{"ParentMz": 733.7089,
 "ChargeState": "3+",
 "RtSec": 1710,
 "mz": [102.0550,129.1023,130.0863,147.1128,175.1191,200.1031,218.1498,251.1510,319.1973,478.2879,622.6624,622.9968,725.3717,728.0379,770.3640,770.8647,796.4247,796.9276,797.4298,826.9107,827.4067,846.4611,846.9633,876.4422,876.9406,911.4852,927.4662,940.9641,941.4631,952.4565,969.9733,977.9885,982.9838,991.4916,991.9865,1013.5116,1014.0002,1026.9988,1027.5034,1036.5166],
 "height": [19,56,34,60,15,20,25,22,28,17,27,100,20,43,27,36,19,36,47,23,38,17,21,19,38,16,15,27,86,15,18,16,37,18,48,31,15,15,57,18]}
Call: AFDYRAIDRSSQEIVETAK
Confidence in the match: 0.90
Elemental formula: C95H151N27O33 | Monoisotopic mass: 2198.0968 Da | Matched intensity: 47% | Backbone bonds with an ion: 8 of 18 | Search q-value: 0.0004 | From protein: Small ribosomal subunit protein uS10 (rpsJ, B2UMU1) | Organism: Akkermansia muciniphila | Measured neutral mass: 2198.105 Da
Fragment assignments:
- imm(E), 102.0550
- y1-H2O+, 129.1023
- y1-NH3+, 130.0863
- y1+, 147.1128
- y2+, 218.1498
- y3+, 319.1973
- y16+++, 622.6624
- parent-NH3+++, 728.0379
- b13++, 770.3640
- b13++ 13C, 770.8647
- b14++, 826.9107
- b14++ 13C, 827.4067
- b15++, 876.4422
- b15++ 13C, 876.9406
- b16++, 940.9641
- b8+, 952.4565
- b17-NH3++, 982.9838
- b17++, 991.4916
- b18++, 1026.9988

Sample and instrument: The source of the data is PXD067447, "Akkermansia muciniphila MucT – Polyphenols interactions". Sample: Akkermansia muciniphila ATCC BAA-835. enzyme=trypsin. Setup: Orbitrap Exploris 480, HCD.